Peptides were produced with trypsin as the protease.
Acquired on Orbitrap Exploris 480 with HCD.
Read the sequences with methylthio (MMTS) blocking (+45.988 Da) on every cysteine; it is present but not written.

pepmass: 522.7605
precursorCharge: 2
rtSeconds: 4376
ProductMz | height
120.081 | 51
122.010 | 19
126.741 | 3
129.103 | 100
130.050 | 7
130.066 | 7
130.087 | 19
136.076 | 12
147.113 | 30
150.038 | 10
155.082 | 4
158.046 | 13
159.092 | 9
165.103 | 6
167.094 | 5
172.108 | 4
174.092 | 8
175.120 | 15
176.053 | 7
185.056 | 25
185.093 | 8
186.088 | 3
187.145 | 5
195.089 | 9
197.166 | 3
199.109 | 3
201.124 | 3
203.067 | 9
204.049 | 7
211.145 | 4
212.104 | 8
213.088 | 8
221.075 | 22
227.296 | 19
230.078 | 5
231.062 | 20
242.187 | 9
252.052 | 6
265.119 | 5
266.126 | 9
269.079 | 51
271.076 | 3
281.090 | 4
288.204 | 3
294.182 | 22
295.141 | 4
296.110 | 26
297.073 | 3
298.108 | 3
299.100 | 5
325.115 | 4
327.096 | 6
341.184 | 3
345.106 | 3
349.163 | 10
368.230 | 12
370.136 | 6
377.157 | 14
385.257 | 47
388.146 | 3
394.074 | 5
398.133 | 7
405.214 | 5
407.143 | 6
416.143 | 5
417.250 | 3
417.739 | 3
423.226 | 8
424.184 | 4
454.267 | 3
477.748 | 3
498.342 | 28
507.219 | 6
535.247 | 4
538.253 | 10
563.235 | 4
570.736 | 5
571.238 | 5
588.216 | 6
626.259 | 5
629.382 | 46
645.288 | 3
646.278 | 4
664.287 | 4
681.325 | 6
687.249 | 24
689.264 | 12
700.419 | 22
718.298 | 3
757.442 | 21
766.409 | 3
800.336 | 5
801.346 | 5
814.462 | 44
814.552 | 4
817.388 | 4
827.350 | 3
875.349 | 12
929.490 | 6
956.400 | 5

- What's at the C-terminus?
  Arginine, written R.

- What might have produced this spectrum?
  N(+0.98)DGGAMIPIR (firm, 99%)

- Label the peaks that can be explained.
  175.120 is y1, 186.088 is int GGA, 203.067 is a2, 230.078 is int DGG, 231.062 is b2, 288.204 is y2, 327.096 is b4-H2O, 345.106 is b4, 368.230 is y3-NH3, 385.257 is y3, 388.146 is a5, 398.133 is b5-H2O, 416.143 is b5, 498.342 is y4, 629.382 is y5, 700.419 is y6, 757.442 is y7, 814.462 is y8, 929.490 is y9

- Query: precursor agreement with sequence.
  Theoretical m/z 522.7608; mass error -0.5 ppm.

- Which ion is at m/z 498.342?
  For m/z 498.342, the assignment is y4: the last 4 residues (IPIR), charge 1+.